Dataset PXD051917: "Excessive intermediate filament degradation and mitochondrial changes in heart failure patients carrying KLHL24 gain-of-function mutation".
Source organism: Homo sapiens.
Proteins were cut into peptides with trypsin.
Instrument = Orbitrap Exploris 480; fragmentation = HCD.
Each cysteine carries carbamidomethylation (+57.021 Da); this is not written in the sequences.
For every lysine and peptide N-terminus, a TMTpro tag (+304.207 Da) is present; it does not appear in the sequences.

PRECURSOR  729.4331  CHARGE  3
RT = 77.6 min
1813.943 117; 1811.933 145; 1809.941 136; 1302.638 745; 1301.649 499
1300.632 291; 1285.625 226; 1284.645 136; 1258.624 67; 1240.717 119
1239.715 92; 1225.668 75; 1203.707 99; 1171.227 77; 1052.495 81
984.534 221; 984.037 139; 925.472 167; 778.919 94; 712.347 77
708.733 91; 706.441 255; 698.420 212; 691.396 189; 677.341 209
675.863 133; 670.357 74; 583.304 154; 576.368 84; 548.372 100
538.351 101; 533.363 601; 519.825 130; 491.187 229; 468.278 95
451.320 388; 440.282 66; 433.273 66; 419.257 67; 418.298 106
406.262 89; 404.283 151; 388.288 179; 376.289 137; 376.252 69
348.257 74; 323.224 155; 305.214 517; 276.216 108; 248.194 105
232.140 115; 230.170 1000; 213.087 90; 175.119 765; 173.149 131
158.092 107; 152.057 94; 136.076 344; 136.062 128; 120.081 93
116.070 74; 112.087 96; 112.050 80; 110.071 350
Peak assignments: 305.214 is tag ion; 451.320 is y1; 706.441 is y4; 691.396 is b7^2+; 404.283 is b1; 376.289 is a1; 519.825 is b4^2+; 538.351 is y2
Candidate peptides:
1. VSKDVEDVPASK - 90%
Formula: C78[13C]21H167N17[15N]6O30 | Calculated mass: 2185.2776 Da | Precursor error: -0.1 ppm | Share of listed intensity explained: 16% | Bonds covered: 6 of 11 | From protein: Triadin (TRDN, Q13061)